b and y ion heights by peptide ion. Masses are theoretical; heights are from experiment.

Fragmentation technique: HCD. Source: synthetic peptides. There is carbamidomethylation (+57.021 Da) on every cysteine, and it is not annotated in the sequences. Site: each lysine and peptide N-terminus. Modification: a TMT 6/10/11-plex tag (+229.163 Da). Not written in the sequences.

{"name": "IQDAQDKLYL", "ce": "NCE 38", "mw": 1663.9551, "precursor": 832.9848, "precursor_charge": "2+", "peakList": [[295.165,2,"y2"],[343.254,65,"b1"],[471.313,28,"b2"],[586.340,100,"b3"],[629.364,64,"b7^2"],[657.377,19,"b4"],[685.906,46,"b8^2"],[765.507,54,"y4"],[767.438,29,"b9^2"],[785.435,20,"b5"],[880.534,11,"y5"],[900.462,63,"b6"],[1008.593,7,"y6"],[1079.630,27,"y7"],[1194.657,7,"y8"],[1322.715,13,"y9"]]}

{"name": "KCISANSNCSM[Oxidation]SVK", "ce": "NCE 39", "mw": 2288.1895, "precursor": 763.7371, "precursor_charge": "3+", "peakList": [[294.218,6,"b1^2"],[374.233,22,"b2^2"],[376.276,100,"y1"],[430.775,27,"b3^2"],[474.291,45,"b4^2"],[475.344,42,"y2"],[509.810,34,"b5^2"],[562.376,72,"y3"],[566.831,71,"b6^2"],[587.428,17,"b1"],[610.347,33,"b7^2"],[667.369,55,"b8^2"],[709.412,6,"y4"],[747.384,17,"b9^2"],[790.900,12,"b10^2"],[796.444,11,"y5"],[860.543,9,"b3"],[947.575,10,"b4"],[956.474,5,"y6"],[1018.612,5,"b5"],[1132.655,12,"b6"],[1219.687,2,"b7"],[1333.730,5,"b8"]]}

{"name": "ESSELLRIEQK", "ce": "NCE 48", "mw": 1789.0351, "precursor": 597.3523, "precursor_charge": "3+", "peakList": [[359.213,41,"b1"],[376.276,49,"y1"],[446.245,25,"b2"],[451.785,2,"y5^2"],[504.334,29,"y2"],[522.798,5,"b7^2"],[533.277,36,"b3"],[564.869,4,"y7^2"],[579.340,2,"b8^2"],[633.377,25,"y3"],[643.861,2,"b9^2"],[662.319,100,"b4"],[746.461,14,"y4"],[775.404,39,"b5"],[888.488,11,"b6"]]}